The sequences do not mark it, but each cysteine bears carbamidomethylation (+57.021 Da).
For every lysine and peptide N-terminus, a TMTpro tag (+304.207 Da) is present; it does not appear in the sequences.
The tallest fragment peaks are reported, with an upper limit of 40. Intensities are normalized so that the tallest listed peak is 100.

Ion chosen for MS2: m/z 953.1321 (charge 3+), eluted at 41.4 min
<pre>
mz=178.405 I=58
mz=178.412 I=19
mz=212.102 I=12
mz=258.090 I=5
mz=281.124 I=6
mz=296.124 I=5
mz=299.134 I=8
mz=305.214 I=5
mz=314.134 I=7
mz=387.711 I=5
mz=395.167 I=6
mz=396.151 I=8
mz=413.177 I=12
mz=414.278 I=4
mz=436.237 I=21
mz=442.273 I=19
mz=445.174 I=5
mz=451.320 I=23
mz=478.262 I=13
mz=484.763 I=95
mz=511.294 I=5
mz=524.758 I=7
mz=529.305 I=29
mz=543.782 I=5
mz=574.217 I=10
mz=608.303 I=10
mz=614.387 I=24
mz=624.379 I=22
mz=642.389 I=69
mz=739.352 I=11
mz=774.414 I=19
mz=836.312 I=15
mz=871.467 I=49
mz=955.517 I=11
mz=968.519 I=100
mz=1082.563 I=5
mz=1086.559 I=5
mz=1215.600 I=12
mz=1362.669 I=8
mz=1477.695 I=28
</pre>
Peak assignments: y1 (451.320), y2 (614.387), y3 (774.414), y3^2 (387.711), y4 (871.467), y4^2 (436.237), y5 (968.519), y5^2 (484.763), y6 (1082.563), b1 (442.273), b2 (529.305), b3 (642.389), b6 (955.517), b6^2 (478.262), b7 (1086.559), b7^2 (543.782), b8 (1215.600), b8^2 (608.303), b9 (1362.669), b10 (1477.695), b10^2 (739.352), b2-H2O (511.294), b3-H2O (624.379), a1 (414.278), int. PN (212.102), int. PC (258.090), int. PNS-H2O (281.124), int. PSE-H2O (296.124), int. PNS (299.134), int. PSE (314.134), int. PNSN (413.177), int. PSEM (445.174), int. PSEME (574.217), whole tag (305.214)
First choice: HSIPSEMEFDPNSNPPCYK
Estimated confidence: 99%
Alternatives: n/a
Monoisotopic mass: 2856.3708 Da; Share of listed intensity explained: 85%; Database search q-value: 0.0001; Protein: DNA-directed RNA polymerase II subunit RPB7 (POLR2G, P62487); Organism: Homo sapiens; Neutral mass: 2856.374 Da; Stretches of unproven order: P4-E6, P11-S13

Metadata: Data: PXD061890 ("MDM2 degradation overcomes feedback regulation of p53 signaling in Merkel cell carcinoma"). Sample from Homo sapiens. Protease for the digest: trypsin. Setup: Orbitrap Fusion Lumos, HCD.